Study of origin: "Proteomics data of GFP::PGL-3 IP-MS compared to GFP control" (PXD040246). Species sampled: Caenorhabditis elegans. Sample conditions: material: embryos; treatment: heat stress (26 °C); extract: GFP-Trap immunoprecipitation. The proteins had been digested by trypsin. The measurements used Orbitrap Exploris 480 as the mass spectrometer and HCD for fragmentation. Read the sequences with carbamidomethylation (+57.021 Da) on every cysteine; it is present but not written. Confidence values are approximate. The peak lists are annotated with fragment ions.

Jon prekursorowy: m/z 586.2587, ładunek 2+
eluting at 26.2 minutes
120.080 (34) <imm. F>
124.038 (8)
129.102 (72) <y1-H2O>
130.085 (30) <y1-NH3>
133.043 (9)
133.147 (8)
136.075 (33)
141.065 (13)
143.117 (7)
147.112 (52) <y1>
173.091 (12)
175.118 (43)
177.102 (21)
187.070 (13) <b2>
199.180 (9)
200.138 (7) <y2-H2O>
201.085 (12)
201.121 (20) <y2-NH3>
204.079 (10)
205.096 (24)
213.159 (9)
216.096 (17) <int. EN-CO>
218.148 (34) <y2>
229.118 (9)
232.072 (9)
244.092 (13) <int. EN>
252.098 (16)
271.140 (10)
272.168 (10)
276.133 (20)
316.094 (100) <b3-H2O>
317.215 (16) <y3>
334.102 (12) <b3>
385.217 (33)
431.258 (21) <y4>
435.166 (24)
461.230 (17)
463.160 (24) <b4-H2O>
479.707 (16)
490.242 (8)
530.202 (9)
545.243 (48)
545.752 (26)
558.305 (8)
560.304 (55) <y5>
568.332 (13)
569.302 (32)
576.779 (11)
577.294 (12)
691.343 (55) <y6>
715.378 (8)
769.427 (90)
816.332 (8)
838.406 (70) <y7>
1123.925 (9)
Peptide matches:
1) EGM[+15.9949]FMENVAK (confidence 99%)
Mods: oxidation on M3
Calculated monoisotopic mass: 1170.5049 Da
Cleavages seen: 8 of 9
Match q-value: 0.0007
Organism: Caenorhabditis elegans